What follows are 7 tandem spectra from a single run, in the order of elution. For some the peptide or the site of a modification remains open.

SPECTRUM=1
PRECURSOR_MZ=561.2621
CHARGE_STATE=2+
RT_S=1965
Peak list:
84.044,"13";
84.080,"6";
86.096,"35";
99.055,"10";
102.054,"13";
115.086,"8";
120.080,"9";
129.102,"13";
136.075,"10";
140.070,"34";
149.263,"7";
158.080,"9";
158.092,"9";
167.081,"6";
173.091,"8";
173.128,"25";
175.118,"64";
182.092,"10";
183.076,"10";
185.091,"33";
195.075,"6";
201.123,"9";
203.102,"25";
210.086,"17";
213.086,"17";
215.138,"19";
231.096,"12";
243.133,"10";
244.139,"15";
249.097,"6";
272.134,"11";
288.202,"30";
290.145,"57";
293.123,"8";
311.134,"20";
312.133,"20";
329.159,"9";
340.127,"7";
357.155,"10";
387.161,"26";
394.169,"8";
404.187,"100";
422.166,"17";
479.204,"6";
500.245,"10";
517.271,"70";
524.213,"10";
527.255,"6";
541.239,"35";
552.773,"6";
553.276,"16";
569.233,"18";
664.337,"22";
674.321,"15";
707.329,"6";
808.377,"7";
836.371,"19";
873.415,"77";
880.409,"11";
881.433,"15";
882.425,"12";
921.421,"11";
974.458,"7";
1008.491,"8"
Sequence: no confident match

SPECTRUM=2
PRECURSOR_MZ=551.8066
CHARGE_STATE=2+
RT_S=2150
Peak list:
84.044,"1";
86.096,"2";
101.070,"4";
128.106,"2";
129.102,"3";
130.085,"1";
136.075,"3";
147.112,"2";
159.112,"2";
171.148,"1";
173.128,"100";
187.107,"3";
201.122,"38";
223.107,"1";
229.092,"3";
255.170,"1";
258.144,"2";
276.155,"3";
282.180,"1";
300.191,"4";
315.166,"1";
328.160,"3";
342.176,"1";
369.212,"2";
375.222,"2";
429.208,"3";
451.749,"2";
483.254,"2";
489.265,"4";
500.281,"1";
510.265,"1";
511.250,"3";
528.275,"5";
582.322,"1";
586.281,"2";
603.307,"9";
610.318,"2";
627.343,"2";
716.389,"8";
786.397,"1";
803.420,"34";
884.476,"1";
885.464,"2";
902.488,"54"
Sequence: VTVNVGDTAVK (prob. 0.55); or VTVGKDDIQK (prob. 0.15)
More than one peptide fits the precursor and some of the fragments.
Fragment annotation for the first candidate:
* 129.102 = y1-H2O
* 130.085 = y1-NH3
* 147.112 = y1
* 173.128 = a2
* 201.122 = b2
* 258.144 = y5-H2O 2+
* 282.180 = b3-H2O
* 300.191 = b3
* 315.166 = int. TVN
* 451.749 = y9 2+
* 786.397 = b8
* 803.420 = y8
* 884.476 = y9-H2O
* 885.464 = y9-NH3
* 902.488 = y9

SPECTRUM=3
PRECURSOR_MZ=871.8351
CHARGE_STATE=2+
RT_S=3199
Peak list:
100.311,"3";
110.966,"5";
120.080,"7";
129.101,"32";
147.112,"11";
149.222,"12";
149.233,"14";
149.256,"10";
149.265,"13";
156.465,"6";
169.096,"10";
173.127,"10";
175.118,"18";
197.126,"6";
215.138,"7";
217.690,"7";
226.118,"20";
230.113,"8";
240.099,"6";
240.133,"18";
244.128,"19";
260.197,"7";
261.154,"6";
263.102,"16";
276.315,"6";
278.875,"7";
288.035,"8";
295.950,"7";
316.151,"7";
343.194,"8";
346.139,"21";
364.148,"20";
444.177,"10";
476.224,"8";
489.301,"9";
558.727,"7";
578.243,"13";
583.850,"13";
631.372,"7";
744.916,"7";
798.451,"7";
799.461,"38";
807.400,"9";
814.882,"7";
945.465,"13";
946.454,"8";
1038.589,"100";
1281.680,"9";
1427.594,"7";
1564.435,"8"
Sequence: unidentified

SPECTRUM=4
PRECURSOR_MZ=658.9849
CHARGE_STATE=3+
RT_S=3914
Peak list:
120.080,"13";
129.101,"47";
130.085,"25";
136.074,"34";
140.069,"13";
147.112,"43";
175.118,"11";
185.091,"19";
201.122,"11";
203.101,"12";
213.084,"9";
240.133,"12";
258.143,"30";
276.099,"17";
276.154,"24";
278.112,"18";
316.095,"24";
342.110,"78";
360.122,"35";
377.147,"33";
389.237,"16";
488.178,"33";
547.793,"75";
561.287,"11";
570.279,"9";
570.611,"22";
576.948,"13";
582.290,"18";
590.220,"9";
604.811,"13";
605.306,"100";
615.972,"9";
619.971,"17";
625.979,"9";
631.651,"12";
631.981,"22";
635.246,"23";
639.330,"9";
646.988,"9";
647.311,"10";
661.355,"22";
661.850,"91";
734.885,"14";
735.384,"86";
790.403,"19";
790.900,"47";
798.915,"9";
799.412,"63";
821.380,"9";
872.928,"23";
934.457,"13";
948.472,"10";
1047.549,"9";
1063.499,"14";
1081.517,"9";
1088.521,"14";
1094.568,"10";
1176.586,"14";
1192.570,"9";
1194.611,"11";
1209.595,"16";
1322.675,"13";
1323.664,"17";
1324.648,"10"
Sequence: unknown

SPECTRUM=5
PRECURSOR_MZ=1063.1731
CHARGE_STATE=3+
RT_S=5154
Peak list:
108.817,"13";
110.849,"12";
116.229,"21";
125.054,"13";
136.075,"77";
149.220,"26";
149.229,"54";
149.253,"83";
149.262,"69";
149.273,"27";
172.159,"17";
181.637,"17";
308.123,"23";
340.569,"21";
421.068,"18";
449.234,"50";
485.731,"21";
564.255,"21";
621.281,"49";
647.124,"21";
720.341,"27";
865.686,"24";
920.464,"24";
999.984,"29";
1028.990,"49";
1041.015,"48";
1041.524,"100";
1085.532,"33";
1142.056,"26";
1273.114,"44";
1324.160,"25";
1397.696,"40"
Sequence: no peptide assigned

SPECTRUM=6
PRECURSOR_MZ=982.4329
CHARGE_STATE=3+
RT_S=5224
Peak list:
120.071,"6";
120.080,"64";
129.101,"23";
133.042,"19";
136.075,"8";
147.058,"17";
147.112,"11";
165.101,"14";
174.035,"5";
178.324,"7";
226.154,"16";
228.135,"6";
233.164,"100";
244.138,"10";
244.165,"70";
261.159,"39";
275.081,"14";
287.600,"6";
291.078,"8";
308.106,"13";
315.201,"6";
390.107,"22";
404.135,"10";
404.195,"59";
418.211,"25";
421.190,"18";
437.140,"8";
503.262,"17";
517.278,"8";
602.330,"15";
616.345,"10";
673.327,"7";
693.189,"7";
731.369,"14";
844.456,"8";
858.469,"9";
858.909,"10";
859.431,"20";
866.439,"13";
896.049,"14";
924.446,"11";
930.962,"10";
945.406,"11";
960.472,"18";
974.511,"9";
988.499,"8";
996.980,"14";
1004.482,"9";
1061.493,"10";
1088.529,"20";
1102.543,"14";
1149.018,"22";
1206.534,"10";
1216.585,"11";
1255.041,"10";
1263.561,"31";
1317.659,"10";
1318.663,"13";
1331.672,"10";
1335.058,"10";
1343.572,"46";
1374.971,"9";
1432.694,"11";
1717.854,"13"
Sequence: no reliable match

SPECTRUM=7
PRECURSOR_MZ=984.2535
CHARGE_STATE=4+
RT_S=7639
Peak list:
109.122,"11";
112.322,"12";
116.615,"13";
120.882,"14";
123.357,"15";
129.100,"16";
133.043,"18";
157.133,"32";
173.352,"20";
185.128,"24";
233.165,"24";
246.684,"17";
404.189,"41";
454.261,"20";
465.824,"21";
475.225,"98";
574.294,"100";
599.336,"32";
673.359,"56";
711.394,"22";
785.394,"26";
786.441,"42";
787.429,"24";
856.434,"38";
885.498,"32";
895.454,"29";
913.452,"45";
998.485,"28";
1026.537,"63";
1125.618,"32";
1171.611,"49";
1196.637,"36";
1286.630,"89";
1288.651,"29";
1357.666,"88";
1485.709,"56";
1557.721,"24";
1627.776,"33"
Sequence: no confident match

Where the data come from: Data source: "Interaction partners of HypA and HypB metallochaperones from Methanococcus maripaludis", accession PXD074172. Sample: Methanococcus maripaludis. The study identifies proteins that interact with the nickel metallochaperones HypA and HypB in the methanogen Methanococcus maripaludis. Strep-tagged HypA or HypB was overexpressed in M. maripaludis and affinity purified, and co-purifying proteins were identified by LC-MS/MS. Strep-tagged bait proteins purified on Strep-Tactin resin; bait-containing fractions combined and processed (some as gel bands); LC-MS/MS on Orbitrap Fusion Lumos. Sample details: material: Strep-Tactin affinity-purified protein complexes. The peptides result from digestion with trypsin. The measurements were made on Orbitrap Fusion Lumos.